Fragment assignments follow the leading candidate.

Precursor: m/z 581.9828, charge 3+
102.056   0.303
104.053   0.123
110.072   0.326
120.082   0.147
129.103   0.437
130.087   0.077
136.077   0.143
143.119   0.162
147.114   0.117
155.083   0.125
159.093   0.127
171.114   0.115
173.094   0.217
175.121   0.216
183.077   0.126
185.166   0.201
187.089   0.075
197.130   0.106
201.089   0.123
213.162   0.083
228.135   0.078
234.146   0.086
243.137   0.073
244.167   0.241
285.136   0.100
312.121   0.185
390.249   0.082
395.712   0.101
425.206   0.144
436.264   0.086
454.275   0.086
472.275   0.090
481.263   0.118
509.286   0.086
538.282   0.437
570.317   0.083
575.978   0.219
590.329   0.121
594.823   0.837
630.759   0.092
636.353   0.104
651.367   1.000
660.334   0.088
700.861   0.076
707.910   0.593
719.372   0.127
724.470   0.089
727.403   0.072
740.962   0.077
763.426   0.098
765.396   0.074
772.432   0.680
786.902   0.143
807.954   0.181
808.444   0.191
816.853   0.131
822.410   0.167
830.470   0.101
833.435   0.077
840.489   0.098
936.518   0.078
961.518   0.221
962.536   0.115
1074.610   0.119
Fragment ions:
ion	m/z
y1	175.121
y3	390.249
y5	590.329
y6	719.372
y7²⁺	395.712
y9²⁺	538.282
y10²⁺	594.823
y11²⁺	651.367
y12²⁺	707.910
y12³⁺	472.275
y13²⁺	772.432
y14²⁺	807.954
b2	201.089
y13-H2O²⁺	763.426
b2-H2O	183.077
b3-H2O	312.121
b4-H2O	425.206
b8-H2O	936.518
a1	102.056
a2	173.094
parent-H2O³⁺	575.978
internal EL	243.137
Top hit: EAELIIREAEAESKR
Assignment confidence: 0.99
Lower-ranked matches: none
Formula: C73H126N22O27
Calculated monoisotopic mass: 1742.9163 Da
Mass error: +5.9 ppm
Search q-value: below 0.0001
From protein: DivIVA family (DEACI_0171, A0A8S0X6X7)
Organism: Acididesulfobacillus acetoxydans
Precursor neutral mass: 1742.927 Da

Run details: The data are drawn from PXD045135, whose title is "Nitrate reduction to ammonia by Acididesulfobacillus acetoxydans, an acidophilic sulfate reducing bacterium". Source organism: Acididesulfobacillus acetoxydans. Recorded for this sample: strain: DSM 29876; material: cells; medium: anoxic basal medium with glycerol and yeast extract; time: mid-exponential phase; treatment: nitrate as electron acceptor (20 mM nitrate). Proteins were subjected to digestion with trypsin. Acquired on Orbitrap Exploris 480 with HCD.